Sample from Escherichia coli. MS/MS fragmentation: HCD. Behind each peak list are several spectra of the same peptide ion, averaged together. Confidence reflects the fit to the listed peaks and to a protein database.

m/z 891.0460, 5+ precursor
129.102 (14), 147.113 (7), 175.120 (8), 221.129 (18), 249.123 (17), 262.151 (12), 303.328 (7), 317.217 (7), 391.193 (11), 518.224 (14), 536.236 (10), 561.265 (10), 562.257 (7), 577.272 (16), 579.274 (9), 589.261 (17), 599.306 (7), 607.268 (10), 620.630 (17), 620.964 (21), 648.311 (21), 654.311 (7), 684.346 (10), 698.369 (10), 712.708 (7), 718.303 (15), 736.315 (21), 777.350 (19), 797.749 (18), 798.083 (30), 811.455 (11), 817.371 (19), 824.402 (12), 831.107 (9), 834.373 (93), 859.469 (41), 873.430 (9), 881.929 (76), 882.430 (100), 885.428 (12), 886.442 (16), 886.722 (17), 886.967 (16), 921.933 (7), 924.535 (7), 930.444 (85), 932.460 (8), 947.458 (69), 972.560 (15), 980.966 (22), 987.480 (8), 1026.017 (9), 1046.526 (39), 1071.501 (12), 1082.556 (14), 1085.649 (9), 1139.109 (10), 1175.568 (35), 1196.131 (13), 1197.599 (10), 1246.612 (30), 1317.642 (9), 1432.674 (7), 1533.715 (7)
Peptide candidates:
1. MKLFAQGTSLDLSHPHVMGILN[Deamidated]VTPDSFSDGGTHNSLIDAVK [fairly confident, 90%]
Mods: deamidation on N22
Chemical formula: C195H308N52O63S2
Theoretical neutral mass: 4450.1937 Da
Intensity explained: 46%
Protein: Dihydropteroate synthase (folP, P0AC13)
Species: Escherichia coli
Order not fixed by the main ion series: M1-H16, V17-G19, S27-D39, A40-V41
Assignments:
y1 147.113
y3 317.217
y16(2+) 824.402
y17(2+) 881.929
y18(2+) 930.444
y18(3+) 620.630
y19(2+) 980.966
y19(3+) 654.311
b16(2+) 882.430
b19(2+) 1026.017
b19(3+) 684.346
b20(2+) 1082.556
b21(2+) 1139.109
b22(3+) 798.083
b23(3+) 831.107
y1-H2O 129.102
y18-NH3(2+) 921.933
b9-NH3 947.458
b11-NH3 1175.568
b16-H2O(2+) 873.430
y18(3+) isotope 620.964